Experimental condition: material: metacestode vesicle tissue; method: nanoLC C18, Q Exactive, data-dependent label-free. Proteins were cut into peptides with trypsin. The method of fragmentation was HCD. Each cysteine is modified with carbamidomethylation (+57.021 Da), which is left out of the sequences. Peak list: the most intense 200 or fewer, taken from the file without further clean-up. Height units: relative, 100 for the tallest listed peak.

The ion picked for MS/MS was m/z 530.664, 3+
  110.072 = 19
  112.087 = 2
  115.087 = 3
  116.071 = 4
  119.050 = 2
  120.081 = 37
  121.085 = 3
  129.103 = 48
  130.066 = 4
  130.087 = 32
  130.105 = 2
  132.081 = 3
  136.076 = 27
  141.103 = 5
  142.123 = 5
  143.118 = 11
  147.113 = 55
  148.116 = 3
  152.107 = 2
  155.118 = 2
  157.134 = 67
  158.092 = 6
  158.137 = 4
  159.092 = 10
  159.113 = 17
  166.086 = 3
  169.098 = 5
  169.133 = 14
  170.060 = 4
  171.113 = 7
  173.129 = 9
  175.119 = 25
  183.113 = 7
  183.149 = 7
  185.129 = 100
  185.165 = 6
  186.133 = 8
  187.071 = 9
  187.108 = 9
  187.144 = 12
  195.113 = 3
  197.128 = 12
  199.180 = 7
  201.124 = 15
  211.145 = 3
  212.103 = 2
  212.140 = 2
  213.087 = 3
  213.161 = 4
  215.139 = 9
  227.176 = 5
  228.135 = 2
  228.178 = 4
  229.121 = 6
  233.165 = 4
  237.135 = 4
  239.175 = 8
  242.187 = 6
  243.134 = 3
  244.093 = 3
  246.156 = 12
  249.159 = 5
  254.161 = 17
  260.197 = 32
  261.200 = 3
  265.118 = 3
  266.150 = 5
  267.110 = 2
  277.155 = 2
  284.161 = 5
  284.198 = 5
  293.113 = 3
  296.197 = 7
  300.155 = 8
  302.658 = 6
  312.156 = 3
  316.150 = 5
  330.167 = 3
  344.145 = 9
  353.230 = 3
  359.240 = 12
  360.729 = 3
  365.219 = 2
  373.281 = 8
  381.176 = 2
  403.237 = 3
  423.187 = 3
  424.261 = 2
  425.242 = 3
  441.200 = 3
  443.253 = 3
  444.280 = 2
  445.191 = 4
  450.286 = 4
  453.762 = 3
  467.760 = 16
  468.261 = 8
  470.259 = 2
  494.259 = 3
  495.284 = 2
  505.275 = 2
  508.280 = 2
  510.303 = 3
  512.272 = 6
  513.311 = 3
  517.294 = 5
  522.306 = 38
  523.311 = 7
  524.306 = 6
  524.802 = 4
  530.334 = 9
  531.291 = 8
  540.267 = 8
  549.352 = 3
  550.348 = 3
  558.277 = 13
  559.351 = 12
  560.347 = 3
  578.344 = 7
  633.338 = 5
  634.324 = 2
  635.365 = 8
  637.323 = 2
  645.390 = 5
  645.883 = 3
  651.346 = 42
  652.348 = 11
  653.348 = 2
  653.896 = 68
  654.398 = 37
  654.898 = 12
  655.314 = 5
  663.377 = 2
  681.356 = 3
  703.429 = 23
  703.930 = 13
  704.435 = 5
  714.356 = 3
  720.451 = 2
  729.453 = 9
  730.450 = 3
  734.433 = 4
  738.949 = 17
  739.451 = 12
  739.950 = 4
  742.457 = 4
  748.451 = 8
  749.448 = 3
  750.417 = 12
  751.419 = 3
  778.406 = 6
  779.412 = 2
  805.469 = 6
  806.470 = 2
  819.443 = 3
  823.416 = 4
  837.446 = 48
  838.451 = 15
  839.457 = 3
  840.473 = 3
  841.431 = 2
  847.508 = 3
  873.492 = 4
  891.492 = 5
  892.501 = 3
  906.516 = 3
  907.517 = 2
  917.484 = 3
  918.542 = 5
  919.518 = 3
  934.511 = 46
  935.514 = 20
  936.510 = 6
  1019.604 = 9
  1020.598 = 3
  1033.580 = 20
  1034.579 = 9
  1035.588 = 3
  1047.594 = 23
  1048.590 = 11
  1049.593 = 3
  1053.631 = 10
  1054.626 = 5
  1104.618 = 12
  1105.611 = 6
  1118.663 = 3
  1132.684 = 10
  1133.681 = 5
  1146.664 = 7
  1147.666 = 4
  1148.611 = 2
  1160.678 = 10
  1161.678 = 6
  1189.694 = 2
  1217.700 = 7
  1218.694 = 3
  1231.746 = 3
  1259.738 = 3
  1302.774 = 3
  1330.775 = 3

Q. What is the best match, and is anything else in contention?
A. LAVPRPVQGIGEIIK (99%)

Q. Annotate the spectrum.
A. {"112.087": "imm(R-NH3)", "129.103": "y1-H2O", "130.087": "y1-NH3", "130.105": "y1-H2O iso1", "147.113": "y1", "148.116": "y1 iso1", "157.134": "a2", "158.137": "a2 iso1", "185.129": "b2", "186.133": "b2 iso1", "187.144": "y3++", "228.135": "GIG internal", "242.187": "y2-H2O", "260.197": "y2", "261.200": "y2 iso1", "284.198": "b3", "300.155": "IGE internal", "353.230": "VPR internal", "373.281": "y3", "450.286": "VPRP internal", "559.351": "y5", "578.344": "PRPVQ internal", "635.365": "PRPVQG internal", "653.896": "y12++", "654.398": "y12++ iso1", "654.898": "y12++ iso2", "703.429": "y13++", "703.930": "y13++ iso1", "704.435": "y13++ iso2", "729.453": "y7", "730.450": "y7 iso1", "738.949": "y14++", "739.451": "y14++ iso1", "739.950": "y14++ iso2", "1053.631": "y10", "1054.626": "y10 iso1", "1217.700": "b12", "1218.694": "b12 iso1", "1330.775": "b13"}